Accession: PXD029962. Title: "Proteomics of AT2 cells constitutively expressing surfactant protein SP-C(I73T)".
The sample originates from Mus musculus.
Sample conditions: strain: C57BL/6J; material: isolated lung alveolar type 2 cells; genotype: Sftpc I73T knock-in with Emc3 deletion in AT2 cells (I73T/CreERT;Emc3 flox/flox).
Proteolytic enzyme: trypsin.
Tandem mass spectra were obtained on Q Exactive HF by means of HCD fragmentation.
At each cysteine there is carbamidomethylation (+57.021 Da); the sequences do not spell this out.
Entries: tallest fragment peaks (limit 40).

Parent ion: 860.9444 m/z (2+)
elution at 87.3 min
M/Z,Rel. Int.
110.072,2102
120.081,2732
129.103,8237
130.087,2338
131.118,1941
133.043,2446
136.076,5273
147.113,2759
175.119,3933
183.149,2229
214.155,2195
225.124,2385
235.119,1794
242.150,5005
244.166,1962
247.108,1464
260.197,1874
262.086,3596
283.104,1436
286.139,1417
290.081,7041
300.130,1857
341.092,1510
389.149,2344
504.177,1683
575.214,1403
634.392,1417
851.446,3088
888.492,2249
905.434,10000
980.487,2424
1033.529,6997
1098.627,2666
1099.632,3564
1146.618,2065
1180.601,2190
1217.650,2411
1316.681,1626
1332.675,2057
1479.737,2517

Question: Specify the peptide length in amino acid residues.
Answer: 15 residues.

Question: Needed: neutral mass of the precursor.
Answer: 1719.874 Da; that is (m/z − 1.00728) times 2.

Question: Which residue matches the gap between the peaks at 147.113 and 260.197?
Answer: The residue mass of leucine or isoleucine (L/I) is 113.084, which matches the gap of 113.084.

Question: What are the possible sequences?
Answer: IQNGQSLEGCFQVIK
P(correct): 99%

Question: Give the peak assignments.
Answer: 129.103 [y1-H2O], 242.150 [b2], 851.446 [y7], 147.113 [y1], 120.081 [immonium F], 1479.737 [y13], 133.043 [immonium C(cam)], 980.487 [y8], 225.124 [b2-NH3], 130.087 [y1-NH3], 214.155 [a2], 1180.601 [y10], 260.197 [y2], 300.130 [QNG internal], 634.392 [y5]

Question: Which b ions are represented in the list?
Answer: b2.

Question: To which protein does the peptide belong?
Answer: Ubiquitin-like modifier-activating enzyme 6 (Uba6, Q8C7R4), residues 673 to 687.